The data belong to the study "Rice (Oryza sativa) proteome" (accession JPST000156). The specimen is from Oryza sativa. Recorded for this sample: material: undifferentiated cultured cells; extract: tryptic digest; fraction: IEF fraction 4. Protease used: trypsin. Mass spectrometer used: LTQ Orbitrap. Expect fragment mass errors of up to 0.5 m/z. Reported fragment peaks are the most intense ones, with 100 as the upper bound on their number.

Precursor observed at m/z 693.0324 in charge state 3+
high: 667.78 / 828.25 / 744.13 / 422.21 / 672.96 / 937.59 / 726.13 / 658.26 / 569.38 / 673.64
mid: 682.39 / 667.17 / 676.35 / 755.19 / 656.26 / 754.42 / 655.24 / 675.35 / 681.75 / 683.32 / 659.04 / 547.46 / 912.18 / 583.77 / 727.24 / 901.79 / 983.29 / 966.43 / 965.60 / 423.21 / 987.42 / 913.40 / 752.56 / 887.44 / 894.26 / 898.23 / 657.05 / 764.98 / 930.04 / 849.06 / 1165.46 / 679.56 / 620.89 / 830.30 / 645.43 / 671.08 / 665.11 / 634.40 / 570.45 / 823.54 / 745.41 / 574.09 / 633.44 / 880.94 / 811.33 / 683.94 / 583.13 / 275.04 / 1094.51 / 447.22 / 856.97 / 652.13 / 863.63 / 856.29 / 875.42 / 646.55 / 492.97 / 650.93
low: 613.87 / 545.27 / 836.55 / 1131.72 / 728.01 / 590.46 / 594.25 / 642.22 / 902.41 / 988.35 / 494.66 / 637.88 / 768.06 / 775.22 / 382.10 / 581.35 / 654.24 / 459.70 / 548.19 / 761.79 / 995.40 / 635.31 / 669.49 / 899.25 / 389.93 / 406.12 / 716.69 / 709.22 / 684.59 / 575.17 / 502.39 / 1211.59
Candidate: VTVNC(+57.02)VAPGPVATELFFAGK
Estimated confidence: high, 99%
Close rivals: none in contention
Molecular formula: C95H149N23O27S
Error: +1.9 ppm
Explained intensity: 35%
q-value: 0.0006
Precursor neutral mass: 2076.075 Da
Residues whose order the peaks leave open: V1-C5, V6-A7, P8-G9, G19-K20
Explained peaks:
  275.04 y3+
  406.12 y7++
  422.21 y4+
  423.21 y4+ 13C
  569.38 y5+
  570.45 y5+ 13C
  574.09 b5+
  575.17 b5+ 13C
  581.35 y11-H2O++
  590.46 y11++
  655.24 b6-H2O+
  656.26 b6-NH3+
  667.78 y13++
  682.39 y6+
  752.56 y15++
  755.19 b15++
  811.33 y7+
  828.25 b16++
  898.23 b9+
  899.25 b9+ 13C
  937.59 b18++
  966.43 y9-NH3+ or b19++
  995.40 b10+
  1094.51 b11+
  1165.46 b12+